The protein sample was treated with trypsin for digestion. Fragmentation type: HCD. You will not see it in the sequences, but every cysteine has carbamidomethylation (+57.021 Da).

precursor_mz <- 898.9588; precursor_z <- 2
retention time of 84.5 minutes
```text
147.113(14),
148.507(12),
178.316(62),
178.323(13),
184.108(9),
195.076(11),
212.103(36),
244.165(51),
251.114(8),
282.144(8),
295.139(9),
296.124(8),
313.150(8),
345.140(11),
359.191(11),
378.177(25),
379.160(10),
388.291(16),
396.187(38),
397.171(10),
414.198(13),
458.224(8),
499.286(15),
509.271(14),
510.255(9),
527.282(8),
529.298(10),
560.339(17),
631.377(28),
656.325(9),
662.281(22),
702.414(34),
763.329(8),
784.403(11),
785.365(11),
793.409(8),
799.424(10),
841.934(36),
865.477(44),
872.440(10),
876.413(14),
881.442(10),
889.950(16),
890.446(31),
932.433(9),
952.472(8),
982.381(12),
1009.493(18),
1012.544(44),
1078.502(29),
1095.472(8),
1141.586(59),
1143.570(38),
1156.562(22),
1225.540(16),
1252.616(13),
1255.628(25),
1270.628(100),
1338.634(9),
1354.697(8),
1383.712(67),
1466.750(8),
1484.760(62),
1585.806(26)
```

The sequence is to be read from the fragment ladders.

The precursor sits at m/z 898.9588 with charge 2+, so the neutral mass is 1795.903 Da.

y ladder (C-terminus first), start = water + proton (19.018):
y1 147.113: +128.095 = K
y3 388.291: +241.178 = a gap that may be K + L/I (this step gives no order)
y5 560.339: +172.048 = a gap that may be D + G (this step gives no order)
y6 631.377: +71.038 = A
y7 702.414: +71.037 = A
y8 865.477: +163.063 = Y
y9 1012.544: +147.067 = F
y10 1141.586: +129.042 = E
y11 1270.628: +129.042 = E
y12 1383.712: +113.084 = L/I
y13 1484.760: +101.048 = T
y14 1585.806: +101.046 = T
Last y -> MH+ (whole peptide): 211.10 = a gap that may be N + P (this step gives no order)

In the b series, reading runs from the N-terminus and begins at a proton (1.007):
b2 212.103: +211.096 = a gap that may be N + P (this step gives no order)
b3 313.150: +101.047 = T
b4 414.198: +101.048 = T
b5 527.282: +113.084 = L/I
b6 656.325: +129.043 = E
b7 785.365: +129.040 = E
b8 932.433: +147.068 = F

Reading, N- to C-terminus: <gap 211.096>TTLEEFYAA<gap 172.048><gap 241.178>K (unresolved stretches are given as masses). Read L as L or I.

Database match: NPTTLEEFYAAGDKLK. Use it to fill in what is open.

211.096 = NP (calculated 211.096)
172.048 = GD (calculated 172.048)
241.178 = KL (calculated 241.179)
The peptide's calculated mass is 1795.899 Da.

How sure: very high, 99%
Explained peaks: 147.113 is y1, 388.291 is y3, 560.339 is y5, 631.377 is y6, 702.414 is y7, 865.477 is y8, 1012.544 is y9, 1141.586 is y10, 1270.628 is y11, 1383.712 is y12, 1484.760 is y13, 1585.806 is y14, 793.409 is y14++, 841.934 is y15++, 212.103 is b2, 313.150 is b3, 414.198 is b4, 527.282 is b5, 656.325 is b6, 785.365 is b7, 932.433 is b8, 1252.616 is y11-H2O, 1466.750 is y13-H2O, 784.403 is y14-H2O++, 195.076 is b2-NH3, 295.139 is b3-H2O, 296.124 is b3-NH3, 396.187 is b4-H2O, 397.171 is b4-NH3, 509.271 is b5-H2O, 510.255 is b5-NH3, 184.108 is a2, 499.286 is a5, 889.950 is prec-H2O++, 890.446 is prec-NH3++